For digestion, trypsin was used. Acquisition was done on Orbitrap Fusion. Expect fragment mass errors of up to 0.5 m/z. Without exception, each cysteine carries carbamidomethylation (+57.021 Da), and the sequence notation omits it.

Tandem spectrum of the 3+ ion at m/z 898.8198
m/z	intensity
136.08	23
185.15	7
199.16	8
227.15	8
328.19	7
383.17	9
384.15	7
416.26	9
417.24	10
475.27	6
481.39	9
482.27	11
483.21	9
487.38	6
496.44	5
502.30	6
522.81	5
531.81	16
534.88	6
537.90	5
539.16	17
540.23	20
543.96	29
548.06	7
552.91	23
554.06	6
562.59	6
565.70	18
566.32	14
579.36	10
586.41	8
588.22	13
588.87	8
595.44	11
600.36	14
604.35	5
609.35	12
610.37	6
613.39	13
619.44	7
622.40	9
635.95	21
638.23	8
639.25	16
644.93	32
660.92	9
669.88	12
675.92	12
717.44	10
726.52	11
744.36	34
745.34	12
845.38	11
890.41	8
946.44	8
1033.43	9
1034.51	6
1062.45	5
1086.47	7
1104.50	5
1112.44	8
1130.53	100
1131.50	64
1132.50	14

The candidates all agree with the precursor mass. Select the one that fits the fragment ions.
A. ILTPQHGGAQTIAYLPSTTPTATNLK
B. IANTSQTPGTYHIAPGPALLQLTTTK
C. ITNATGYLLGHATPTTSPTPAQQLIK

It is A, ILTPQHGGAQTIAYLPSTTPTATNLK. The matched b and y ions number 16 for A, 5 for B and 1 for C.

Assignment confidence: 0.99
Marked peaks: {"136.08": "imm(Y)", "199.16": "a2", "227.15": "b2", "328.19": "b3", "475.27": "y4", "502.30": "b10++", "552.91": "b11++", "565.70": "y11++", "609.35": "b12++", "622.40": "y12++", "635.95": "b13-H2O++", "644.93": "b13++", "717.44": "b14-H2O++", "726.52": "b14++", "744.36": "y7", "745.34": "y7 iso1", "845.38": "y8", "946.44": "y9", "1033.43": "y10", "1034.51": "y10 iso1", "1062.45": "y21-H2O++", "1086.47": "b11-H2O", "1104.50": "b11", "1112.44": "y11-H2O", "1130.53": "y11", "1131.50": "y11 iso1"}